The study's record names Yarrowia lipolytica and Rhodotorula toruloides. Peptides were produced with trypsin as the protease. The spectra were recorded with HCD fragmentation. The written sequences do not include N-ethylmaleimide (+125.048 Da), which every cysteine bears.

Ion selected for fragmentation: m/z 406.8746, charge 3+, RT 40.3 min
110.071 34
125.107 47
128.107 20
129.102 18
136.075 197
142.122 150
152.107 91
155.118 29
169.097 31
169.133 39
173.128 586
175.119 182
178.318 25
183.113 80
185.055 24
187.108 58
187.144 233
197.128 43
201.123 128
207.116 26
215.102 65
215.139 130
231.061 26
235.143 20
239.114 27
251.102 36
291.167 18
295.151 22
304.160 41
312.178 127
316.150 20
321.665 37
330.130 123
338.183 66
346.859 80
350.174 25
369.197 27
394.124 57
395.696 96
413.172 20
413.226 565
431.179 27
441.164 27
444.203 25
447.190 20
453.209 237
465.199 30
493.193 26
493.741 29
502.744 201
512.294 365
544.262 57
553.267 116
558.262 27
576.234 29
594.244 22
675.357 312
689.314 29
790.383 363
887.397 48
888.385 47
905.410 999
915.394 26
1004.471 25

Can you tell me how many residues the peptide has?
It contains 10 residues.

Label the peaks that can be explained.
110.071 -> immonium H, 136.075 -> immonium Y, 173.128 -> TV-CO internal, 175.119 -> y(1), 183.113 -> TV-H2O internal, 187.108 -> VD-CO internal, 187.144 -> a(2), 197.128 -> b(2)-H2O, 201.123 -> TV internal, 207.116 -> y(3)(2+), 215.102 -> VD internal, 215.139 -> b(2), 231.061 -> DD internal, 239.114 -> TH internal, 295.151 -> y(2)-NH3, 312.178 -> y(2), 316.150 -> TVD internal, 330.130 -> VDD internal, 338.183 -> y(5)(2+), 394.124 -> DDY internal, 395.696 -> y(6)(2+), 413.226 -> y(3), 431.179 -> TVDD internal, 444.203 -> y(7)-H2O(2+), 453.209 -> y(7)(2+), 493.193 -> VDDY internal, 493.741 -> y(8)-H2O(2+), 502.744 -> y(8)(2+), 512.294 -> y(4), 544.262 -> b(5), 553.267 -> y(9)(2+), 675.357 -> y(5), 689.314 -> b(6)-H2O, 790.383 -> y(6), 887.397 -> y(7)-H2O, 888.385 -> y(7)-NH3, 905.410 -> y(7), 1004.471 -> y(8)

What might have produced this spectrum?
LTVDDYVTHR
Assignment confidence: secure